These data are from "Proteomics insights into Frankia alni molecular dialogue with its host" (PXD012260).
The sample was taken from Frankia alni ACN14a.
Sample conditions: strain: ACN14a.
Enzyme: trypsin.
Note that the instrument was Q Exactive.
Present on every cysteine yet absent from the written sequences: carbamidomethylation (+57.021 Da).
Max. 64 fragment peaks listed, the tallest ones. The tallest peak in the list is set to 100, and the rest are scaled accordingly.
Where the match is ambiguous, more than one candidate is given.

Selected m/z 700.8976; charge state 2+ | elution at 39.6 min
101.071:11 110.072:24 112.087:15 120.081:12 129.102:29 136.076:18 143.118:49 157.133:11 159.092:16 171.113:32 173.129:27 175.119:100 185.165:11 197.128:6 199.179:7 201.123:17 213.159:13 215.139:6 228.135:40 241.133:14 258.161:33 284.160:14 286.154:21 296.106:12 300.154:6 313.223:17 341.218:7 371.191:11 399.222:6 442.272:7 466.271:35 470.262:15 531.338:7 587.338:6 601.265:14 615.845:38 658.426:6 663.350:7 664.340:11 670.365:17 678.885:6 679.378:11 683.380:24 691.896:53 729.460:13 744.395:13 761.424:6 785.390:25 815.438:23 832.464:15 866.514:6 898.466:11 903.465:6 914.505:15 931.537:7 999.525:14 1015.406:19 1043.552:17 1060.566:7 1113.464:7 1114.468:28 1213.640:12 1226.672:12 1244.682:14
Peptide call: AVGLEVATELSRR (secure)
Elemental formula: C59H105N19O20
Precursor error: +1.7 ppm
Explained intensity: 53%
Cleavages seen: 8 of 12
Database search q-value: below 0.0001
Source protein: Methylenetetrahydrofolate reductase (metF, Q0RNS4)
Ion assignments: [(112.087, "R-17 immonium"), (143.118, "a2"), (171.113, "b2"), (173.129, "int LS-28"), (175.119, "y1"), (201.123, "int LS"), (228.135, "b3"), (300.154, "int GLE"), (313.223, "a4"), (341.218, "b4"), (399.222, "int VGLE"), (466.271, "y8(2+)"), (470.262, "b5"), (531.338, "y4"), (587.338, "y10(2+)"), (615.845, "y11(2+)"), (691.896, "parent-18(2+)"), (744.395, "y6-17"), (761.424, "y6"), (815.438, "y7-17"), (832.464, "y7"), (914.505, "y8-17"), (931.537, "y8"), (1043.552, "y9-17"), (1060.566, "y9"), (1226.672, "b12")]